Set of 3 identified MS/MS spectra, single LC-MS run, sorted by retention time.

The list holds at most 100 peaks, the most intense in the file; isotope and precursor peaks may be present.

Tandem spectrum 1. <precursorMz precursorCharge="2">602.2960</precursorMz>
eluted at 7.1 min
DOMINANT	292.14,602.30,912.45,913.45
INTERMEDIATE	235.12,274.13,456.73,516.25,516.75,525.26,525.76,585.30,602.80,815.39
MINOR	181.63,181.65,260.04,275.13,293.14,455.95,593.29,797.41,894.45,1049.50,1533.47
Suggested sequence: GPHPTEPGANAR
Estimated probability: 90%
Formula: C50H78N18O17 | Mass error: -1.5 ppm
Peak annotations: [(585.30, "y6"), (815.39, "y8"), (912.45, "y9"), (456.73, "y9++"), (1049.50, "y10"), (525.26, "y10++"), (292.14, "b3"), (894.45, "y9-H2O"), (516.25, "y10-H2O++"), (274.13, "b3-H2O"), (593.29, "parent-H2O++"), (602.30, "parent++"), (235.12, "internal-PH"), (275.13, "b3-H2O isotope"), (293.14, "b3 isotope"), (516.75, "y10-H2O++ isotope"), (525.76, "y10++ isotope"), (602.80, "parent++ isotope"), (913.45, "y9 isotope")]

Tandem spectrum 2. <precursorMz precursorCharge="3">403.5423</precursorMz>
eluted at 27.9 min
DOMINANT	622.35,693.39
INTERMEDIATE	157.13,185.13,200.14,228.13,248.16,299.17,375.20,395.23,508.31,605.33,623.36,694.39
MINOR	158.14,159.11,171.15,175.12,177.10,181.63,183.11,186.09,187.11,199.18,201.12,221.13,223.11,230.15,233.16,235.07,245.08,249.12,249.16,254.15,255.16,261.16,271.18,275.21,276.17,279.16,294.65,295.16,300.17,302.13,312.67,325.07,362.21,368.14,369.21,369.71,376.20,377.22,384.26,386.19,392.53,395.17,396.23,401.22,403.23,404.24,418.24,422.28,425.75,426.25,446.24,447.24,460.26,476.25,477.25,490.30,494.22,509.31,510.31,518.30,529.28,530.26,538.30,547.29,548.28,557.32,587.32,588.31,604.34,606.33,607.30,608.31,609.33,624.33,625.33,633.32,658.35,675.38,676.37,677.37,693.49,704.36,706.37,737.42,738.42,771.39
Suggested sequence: NDELLDSFKK
Estimated probability: 90%
Formula: C53H85N13O19 | Mass error: -2.8 ppm
Peak annotations: [(275.21, "y2"), (422.28, "y3"), (255.16, "y4++"), (624.33, "y5"), (312.67, "y5++"), (737.42, "y6"), (369.21, "y6++"), (425.75, "y7++"), (607.30, "y5-NH3"), (369.71, "y6++ isotope"), (426.25, "y7++ isotope"), (608.31, "y5-NH3 isotope"), (625.33, "y5 isotope"), (738.42, "y6 isotope")]
Likely interfering peptide: LANLFTK/2 at m/z 403.74, with b2 185.13, y2 248.16, b3 299.17, y3 395.23, y4 508.31, y5 622.35, y6 693.39

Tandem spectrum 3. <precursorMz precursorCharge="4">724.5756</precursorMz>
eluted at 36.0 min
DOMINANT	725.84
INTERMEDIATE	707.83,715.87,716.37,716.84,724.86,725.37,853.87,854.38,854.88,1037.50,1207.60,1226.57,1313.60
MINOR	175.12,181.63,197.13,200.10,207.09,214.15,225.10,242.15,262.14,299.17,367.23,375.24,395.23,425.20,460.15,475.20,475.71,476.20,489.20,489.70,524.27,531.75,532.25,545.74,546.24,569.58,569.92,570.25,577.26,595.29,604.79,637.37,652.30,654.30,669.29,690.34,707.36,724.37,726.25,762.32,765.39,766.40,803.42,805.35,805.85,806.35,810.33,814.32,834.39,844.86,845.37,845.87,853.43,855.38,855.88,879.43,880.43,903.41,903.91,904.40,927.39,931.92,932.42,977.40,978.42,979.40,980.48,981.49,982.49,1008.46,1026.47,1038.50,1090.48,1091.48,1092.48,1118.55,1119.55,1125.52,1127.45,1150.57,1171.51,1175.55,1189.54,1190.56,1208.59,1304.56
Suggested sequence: KHDLC(cam)C(cam)YIVPSC(cam)DEHQSEYVSLR
Estimated probability: 99%
Formula: C122H187N35O41S3 | Mass error: -1.8 ppm
Peak annotations: [(175.12, "y1"), (375.24, "y3"), (637.37, "y5"), (766.40, "y6"), (853.43, "y7"), (981.49, "y8"), (1118.55, "y9"), (805.35, "y13++"), (853.87, "y14++"), (569.58, "y14+++"), (903.41, "y15++"), (654.30, "b5"), (814.32, "b6"), (977.40, "b7"), (489.20, "b7++"), (1090.48, "b8"), (545.74, "b8++"), (1189.54, "b9"), (595.29, "b9++"), (1304.56, "b21++"), (844.86, "y14-H2O++"), (845.37, "y14-NH3++"), (460.15, "internal-PSC(cam)D"), (726.25, "internal-PSC(cam)DEH"), (489.70, "b7++ isotope"), (546.24, "b8++ isotope"), (569.92, "y14+++ isotope"), (570.25, "y14+++ 2nd isotope"), (805.85, "y13++ isotope"), (806.35, "y13++ 2nd isotope"), (845.87, "y14-NH3++ isotope"), (854.38, "y14++ isotope"), (854.88, "y14++ 2nd isotope"), (855.38, "y14++ 3rd isotope"), (903.91, "y15++ isotope"), (982.49, "y8 isotope"), (1119.55, "y9 isotope")]

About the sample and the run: The biological source of the sample is Saccharomyces cerevisiae. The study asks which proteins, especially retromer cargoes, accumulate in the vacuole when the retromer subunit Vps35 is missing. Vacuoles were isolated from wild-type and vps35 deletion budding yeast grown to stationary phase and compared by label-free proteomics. Sample conditions: strain: BY4741; material: isolated vacuoles; genotype: vps35 deletion; time: stationary phase. Protease for the digest: trypsin. Acquired on Orbitrap Eclipse with HCD.